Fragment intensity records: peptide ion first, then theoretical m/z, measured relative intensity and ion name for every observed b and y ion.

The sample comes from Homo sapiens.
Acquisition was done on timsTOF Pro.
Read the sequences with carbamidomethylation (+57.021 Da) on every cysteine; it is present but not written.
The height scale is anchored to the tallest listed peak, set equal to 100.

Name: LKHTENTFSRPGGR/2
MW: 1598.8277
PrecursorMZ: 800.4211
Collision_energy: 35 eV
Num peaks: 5
242.19 100 b2
386.21 62 y4
480.29 17 b4
609.34 35 b5
1425.72 92 b13

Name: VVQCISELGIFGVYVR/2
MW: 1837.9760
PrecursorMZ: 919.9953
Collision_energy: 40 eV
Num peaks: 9
327.20 33 b3
487.23 93 b4
740.41 12 y6
910.51 100 y8
1023.60 15 y9
1152.64 25 y10
1239.67 12 y11
1402.74 26 b13
1640.85 52 y14

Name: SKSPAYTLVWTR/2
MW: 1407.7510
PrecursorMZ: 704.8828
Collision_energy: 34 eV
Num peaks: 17
216.13 59 b2
303.17 80 b3
462.25 82 y3
471.26 72 b5
561.31 100 y4
634.32 61 b6
674.40 11 y5
735.37 35 b7
775.45 68 y6
848.45 40 b8
938.51 53 y7
947.52 21 b9
1009.55 54 y8
1106.60 81 y9
1133.60 14 b10
1193.63 99 y10
1321.73 15 y11

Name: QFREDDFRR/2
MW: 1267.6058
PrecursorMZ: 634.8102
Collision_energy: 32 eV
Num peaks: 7
478.29 17 y3
593.32 72 y4
676.30 100 b5
708.34 19 y5
791.33 90 b6
1094.50 16 b8
1140.55 16 y8

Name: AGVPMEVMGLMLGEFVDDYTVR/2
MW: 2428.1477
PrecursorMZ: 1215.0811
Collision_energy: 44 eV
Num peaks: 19
538.30 41 y4
585.27 73 b6
653.33 34 y5
684.34 14 b7
768.35 56 y6
815.38 70 b8
872.40 14 b9
985.48 33 b10
1014.49 48 y8
1116.53 61 b11
1143.53 52 y9
1200.55 83 y10
1229.61 39 b12
1286.63 17 b13
1313.64 36 y11
1415.67 19 b14
1444.68 100 y12
1557.76 55 y13
1614.78 59 y14

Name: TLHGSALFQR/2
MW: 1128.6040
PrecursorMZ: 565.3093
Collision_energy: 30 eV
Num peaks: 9
352.20 56 b3
450.25 29 y3
496.25 9 b5
563.33 78 y4
567.29 37 b6
634.37 10 y5
721.40 59 y6
778.42 100 y7
915.48 26 y8

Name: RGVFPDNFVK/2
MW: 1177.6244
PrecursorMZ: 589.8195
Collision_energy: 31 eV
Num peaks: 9
246.18 65 y2
393.25 86 y3
460.27 100 b4
507.29 53 y4
672.35 73 b6
786.39 53 b7
933.46 38 b8
1022.53 23 y9
1032.53 12 b9

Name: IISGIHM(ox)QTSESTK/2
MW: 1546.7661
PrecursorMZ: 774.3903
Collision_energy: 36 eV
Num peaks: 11
248.16 33 y2
314.21 82 b3
335.19 46 y3
464.24 68 y4
652.31 42 y6
780.37 40 y7
927.41 100 y8
997.51 68 b9
1064.47 37 y9
1213.59 67 b11
1401.67 35 b13